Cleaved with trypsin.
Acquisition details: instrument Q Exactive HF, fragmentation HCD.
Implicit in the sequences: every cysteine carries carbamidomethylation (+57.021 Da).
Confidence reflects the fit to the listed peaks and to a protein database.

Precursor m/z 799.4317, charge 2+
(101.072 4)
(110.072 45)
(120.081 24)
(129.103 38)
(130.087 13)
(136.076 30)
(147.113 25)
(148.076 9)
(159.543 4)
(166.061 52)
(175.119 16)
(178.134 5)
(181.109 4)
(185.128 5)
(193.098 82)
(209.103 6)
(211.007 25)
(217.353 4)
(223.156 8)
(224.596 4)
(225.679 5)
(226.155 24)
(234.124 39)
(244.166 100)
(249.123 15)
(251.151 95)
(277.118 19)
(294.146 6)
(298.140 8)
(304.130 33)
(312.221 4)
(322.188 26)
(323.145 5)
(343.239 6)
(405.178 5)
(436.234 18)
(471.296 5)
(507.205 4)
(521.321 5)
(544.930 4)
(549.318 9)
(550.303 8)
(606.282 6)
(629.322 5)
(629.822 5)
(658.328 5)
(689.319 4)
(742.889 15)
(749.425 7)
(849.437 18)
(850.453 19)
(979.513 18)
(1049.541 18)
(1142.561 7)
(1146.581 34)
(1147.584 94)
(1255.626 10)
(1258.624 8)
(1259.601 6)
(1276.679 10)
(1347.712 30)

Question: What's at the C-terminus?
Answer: K, that is, lysine.

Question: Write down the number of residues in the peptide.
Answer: 14 residues in total.

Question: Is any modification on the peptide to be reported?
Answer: The answer is no.

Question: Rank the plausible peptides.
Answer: IHANLTVTEFEVPK (prob. 0.99)

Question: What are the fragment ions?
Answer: y_1 +K = 147.113, y_2 +P = 244.166, y_3 +V = 343.239, y_7 = 849.437, y_9 +TV = 1049.541, y_11 +NL = 1276.679, y_12 +A = 1347.712, y_13^2+ +H = 742.889, b_2 +IH = 251.151, b_3 +A = 322.188, b_4 +N = 436.234, b_5 +L = 549.318, b_7 +TV = 749.425, b_9 +TE = 979.513, b_11 +FE = 1255.626, y_1-18 = 129.103, y_1-17 = 130.087, y_2-18 = 226.155, a_2 = 223.156, a_5 = 521.321, internal HA-28 = 181.109, internal HA = 209.103, internal EF-28 = 249.123, internal EF = 277.118, internal HAN = 323.145, Imm-H = 110.072, Imm-F = 120.081

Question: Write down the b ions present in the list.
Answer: b2, b3, b4, b5, b7, b9 and b11.